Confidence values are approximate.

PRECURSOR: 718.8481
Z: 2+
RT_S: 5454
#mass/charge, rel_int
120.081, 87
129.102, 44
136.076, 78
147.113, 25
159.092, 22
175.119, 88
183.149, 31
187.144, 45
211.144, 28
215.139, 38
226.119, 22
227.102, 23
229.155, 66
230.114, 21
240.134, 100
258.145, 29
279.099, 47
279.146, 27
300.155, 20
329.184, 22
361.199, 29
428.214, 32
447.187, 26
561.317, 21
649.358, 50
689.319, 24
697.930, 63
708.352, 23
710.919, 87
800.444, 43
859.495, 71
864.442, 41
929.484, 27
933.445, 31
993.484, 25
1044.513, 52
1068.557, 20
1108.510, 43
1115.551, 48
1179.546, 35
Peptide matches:
1. [+43.0058]-TIADEGVM[+15.9949]SLWR (85%)
Mass error: +3.5 ppm
Bonds covered: 8 of 11
Peak annotations: b2-H2O at 240.13, y1 at 175.12, y9-CH4SO at 1044.51, y10-CH4SO at 1115.55, y9 at 1108.51, y7-CH4SO at 800.44, y7 at 864.44, y10 at 1179.55, b2 at 258.15, y2 at 361.20, y8-CH4SO at 929.48, y8 at 993.48, y5 at 708.35, Imm-W at 159.09, b3 at 329.18, y4 at 561.32, internal IAD at 300.16

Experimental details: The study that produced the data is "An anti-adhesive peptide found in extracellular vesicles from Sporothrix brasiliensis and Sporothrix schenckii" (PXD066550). The sample is from Sporothrix sp. Proteolysis was carried out with trypsin. Spectra from Orbitrap Exploris 480, fragmentation method HCD.